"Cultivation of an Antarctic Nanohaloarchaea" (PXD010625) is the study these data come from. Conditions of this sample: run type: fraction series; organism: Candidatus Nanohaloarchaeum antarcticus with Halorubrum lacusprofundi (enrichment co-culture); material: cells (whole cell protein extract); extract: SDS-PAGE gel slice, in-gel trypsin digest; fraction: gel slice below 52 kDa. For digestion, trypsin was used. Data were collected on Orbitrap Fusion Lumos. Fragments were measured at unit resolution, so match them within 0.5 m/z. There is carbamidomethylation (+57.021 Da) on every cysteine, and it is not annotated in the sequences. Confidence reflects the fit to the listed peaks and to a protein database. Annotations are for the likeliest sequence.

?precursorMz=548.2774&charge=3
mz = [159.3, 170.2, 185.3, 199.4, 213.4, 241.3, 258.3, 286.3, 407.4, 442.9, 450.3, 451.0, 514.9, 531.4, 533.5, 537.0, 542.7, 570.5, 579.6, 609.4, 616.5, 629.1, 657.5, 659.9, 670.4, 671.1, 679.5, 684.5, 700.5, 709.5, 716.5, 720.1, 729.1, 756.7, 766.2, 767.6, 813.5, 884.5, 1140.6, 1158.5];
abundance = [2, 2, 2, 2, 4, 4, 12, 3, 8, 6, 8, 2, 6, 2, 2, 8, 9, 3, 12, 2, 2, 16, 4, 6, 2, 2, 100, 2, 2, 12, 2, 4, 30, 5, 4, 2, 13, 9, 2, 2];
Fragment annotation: a2 (258.3), b2 (286.3), y10²⁺ (579.6), y11²⁺ (629.1), y12²⁺ (679.5), y13-H2O²⁺ (720.1), y13²⁺ (729.1)
Candidates:
#1 WVTVEEGPEGVERR, 0.99
Modifications: none
Monoisotopic mass: 1641.8111 Da
Matched intensity: 55%
Bonds covered: 4 of 13
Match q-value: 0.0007
Order not fixed by the main ion series: E5-R14